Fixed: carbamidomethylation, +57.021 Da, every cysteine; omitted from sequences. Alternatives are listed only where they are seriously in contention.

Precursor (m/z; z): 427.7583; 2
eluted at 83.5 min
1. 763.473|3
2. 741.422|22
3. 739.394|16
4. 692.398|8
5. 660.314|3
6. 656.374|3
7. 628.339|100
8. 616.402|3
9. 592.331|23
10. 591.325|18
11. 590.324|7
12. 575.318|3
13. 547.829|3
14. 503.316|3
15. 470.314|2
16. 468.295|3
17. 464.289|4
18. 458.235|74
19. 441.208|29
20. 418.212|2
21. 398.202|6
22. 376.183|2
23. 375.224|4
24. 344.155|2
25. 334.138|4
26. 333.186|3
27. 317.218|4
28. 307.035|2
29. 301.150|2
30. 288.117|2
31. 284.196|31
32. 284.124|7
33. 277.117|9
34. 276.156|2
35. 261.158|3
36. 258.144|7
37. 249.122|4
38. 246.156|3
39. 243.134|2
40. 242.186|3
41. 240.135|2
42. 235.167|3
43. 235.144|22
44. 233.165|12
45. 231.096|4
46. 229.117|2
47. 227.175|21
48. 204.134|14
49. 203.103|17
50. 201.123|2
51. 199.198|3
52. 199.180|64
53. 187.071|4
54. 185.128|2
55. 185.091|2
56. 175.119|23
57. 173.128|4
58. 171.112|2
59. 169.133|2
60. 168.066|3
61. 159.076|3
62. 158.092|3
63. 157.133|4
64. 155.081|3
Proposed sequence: IIGIPGER - probable, 95%
Molecular formula: C38H67N11O11
Mass error: -0.1 ppm
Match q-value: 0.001
Order taken from the database: P5-E7
Ion assignments: 175.119 (y1); 458.235 (y4); 628.339 (y6); 741.422 (y7); 227.175 (b2); 284.196 (b3); 158.092 (y1-NH3); 344.155 (y3-NH3); 441.208 (y4-NH3); 199.180 (a2); 155.081 (internal-PG); 159.076 (internal-GE-CO); 171.112 (internal-IG); 187.071 (internal-GE); 284.124 (internal-PGE)

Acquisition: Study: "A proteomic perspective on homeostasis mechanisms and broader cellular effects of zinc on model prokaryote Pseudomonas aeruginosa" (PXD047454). The biological source of the sample is Pseudomonas aeruginosa PAO1. Conditions of this sample: material: cells; medium: M9 minimal medium; time: 16 h (mid-log phase). The protein sample was treated with trypsin for digestion. Instrument: Q Exactive.